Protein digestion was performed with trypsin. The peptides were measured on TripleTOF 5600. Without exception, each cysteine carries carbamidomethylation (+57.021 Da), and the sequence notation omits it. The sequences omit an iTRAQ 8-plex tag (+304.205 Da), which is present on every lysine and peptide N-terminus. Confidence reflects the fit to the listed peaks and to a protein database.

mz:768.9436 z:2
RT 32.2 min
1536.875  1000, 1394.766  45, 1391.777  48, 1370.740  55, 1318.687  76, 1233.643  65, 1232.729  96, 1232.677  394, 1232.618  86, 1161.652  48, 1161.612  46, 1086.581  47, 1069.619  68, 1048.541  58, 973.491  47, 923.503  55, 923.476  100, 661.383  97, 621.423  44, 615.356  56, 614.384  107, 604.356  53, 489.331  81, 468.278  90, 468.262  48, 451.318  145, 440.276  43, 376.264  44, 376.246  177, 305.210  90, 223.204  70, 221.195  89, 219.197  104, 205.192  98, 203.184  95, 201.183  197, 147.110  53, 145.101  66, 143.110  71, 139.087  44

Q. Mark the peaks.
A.
y1	451.318
y2	614.384
y7	1161.652
b1	376.246
b2	489.331
b3	604.356
b6	923.503
b7	1086.581
prec	1536.875
tag ion	305.210

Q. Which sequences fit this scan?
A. ALDTAFYK
Confidence: 0.98